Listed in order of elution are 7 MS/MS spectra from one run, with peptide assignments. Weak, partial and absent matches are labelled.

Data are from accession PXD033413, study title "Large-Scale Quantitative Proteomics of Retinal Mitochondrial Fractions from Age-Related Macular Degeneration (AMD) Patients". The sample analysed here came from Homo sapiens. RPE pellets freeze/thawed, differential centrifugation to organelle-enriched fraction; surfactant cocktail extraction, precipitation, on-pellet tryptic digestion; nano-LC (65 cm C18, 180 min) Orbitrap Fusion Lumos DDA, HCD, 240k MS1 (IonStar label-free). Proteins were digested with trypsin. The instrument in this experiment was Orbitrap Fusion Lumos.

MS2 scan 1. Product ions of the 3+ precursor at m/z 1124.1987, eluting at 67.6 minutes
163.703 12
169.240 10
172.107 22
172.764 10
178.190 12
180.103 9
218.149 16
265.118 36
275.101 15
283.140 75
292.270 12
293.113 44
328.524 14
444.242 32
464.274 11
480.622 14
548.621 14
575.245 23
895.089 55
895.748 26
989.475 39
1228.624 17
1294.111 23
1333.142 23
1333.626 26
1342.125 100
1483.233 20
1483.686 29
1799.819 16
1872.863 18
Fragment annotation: 218.15 (y2), 444.24 (y4), 1228.62 (y12), 1342.13 (y26(2+)), 1483.23 (y29(2+)), 293.11 (b2), 1333.14 (y26-H2O(2+)), 1333.63 (y26-NH3(2+)), 275.10 (b2-H2O), 265.12 (a2), 283.14 (int PGQ)
Call: EYIPGQPPLSQSSDSSPTRN(+0.98)SEPAGLETPEAK
Probability: 0.45
Other possibilities: EYIPGQPPLSQ(+0.98)SSDSSPTRNSEPAGLETPEAK - 0.10; other - 0.45
Positional isomers that this scan does not fully resolve.

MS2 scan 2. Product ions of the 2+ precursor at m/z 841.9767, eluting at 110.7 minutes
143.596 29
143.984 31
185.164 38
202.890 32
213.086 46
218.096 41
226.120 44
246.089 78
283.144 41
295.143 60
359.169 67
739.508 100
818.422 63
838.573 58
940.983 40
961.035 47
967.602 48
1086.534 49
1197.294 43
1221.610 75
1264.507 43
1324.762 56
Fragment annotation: 739.51 (y7), 838.57 (y8), 967.60 (y9), 1324.76 (y12), 246.09 (b2), 359.17 (b3), 1221.61 (b11-H2O), 218.10 (a2)
Call: NMLTQQEVPVVILAK
Probability: 0.90
Chemical formula: C75H131N19O22S
Explained intensity: 46%
Protein match: Leucine--tRNA ligase, mitochondrial (LARS2, Q15031)
Residues the ladder does not order: N1-M2, T4-Q6, P9-K15

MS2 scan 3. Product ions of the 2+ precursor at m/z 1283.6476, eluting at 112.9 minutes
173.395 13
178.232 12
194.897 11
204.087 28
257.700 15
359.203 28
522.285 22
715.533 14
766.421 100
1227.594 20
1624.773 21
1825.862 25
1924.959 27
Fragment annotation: 359.20 (y3), 766.42 (y7), 1227.59 (y11), 1825.86 (y17), 1924.96 (y18)
Call: LVDQSVVNSGNLLNDMTPPVNPSR
Probability: 0.60
Other possibilities: other - 0.40

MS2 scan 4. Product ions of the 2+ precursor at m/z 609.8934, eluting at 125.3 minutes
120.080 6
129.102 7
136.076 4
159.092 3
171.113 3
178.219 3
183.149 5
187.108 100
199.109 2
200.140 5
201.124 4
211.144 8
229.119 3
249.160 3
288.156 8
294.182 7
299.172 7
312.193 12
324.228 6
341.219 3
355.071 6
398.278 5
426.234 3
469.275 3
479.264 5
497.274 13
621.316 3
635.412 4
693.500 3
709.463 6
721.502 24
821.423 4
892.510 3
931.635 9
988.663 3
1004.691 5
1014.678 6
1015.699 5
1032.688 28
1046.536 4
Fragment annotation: 187.11 (y2), 288.16 (y3), 398.28 (b4), 721.50 (b7), 931.64 (b9), 1032.69 (b10), 1014.68 (b10-H2O), 693.50 (a7), 1004.69 (a10), 171.11 (int LG), 183.15 (int PL-CO), 199.11 (int TP), 211.14 (int PL), 294.18 (int PLT-H2O), 312.19 (int PLT), 324.23 (int PLL), 635.41 (int PLLPLT)
Call: KLGVPLLPLTPA
Probability: 0.80
Other possibilities: other - 0.20

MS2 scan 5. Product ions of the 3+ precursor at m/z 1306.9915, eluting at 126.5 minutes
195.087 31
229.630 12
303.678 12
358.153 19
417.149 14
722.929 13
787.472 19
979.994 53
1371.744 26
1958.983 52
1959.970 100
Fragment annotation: 1959.97 (y15), 1958.98 (b18), 979.99 (b18(2+))
Call: VDQKSTIVYPNKPRSGGMLFHIFC(+57.02)FLFC(+57.02)TGEIR via the M+1 peak
Probability: 0.50
Other possibilities: other - 0.50

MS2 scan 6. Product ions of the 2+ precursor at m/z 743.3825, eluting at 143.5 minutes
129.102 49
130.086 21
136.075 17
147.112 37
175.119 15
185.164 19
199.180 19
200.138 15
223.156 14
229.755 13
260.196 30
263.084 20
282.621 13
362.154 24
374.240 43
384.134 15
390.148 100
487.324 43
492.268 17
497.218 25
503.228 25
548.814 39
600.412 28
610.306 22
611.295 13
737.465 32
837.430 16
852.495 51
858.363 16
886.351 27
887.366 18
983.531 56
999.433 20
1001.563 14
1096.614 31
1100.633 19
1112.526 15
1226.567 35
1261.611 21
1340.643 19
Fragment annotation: 147.11 (y1), 260.20 (y2), 374.24 (y3), 487.32 (y4), 600.41 (y5), 737.47 (y6), 852.50 (y7), 983.53 (y8), 492.27 (y8(2+)), 1096.61 (y9), 548.81 (y9(2+)), 390.15 (b3), 503.23 (b4), 886.35 (b7), 999.43 (b8), 1112.53 (b9), 1226.57 (b10), 129.10 (y1-H2O), 130.09 (y1-NH3), 263.08 (a2), 362.15 (a3), 858.36 (a7), 384.13 (int MDH), 497.22 (int LMDH)
Call: C(+39.99)FVLMDHILNLK
Probability: 0.70
Other possibilities: other - 0.30

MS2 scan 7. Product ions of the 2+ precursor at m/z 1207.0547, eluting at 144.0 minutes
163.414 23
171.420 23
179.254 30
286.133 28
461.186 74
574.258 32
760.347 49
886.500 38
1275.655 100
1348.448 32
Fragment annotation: 1275.66 (y12), 461.19 (b4), 574.26 (b5), 760.35 (b6)
Call: C(+39.99)GFLLWC(+57.02)M(+15.99)APSPSNGAELLYK
Probability: 0.35
Other possibilities: other - 0.65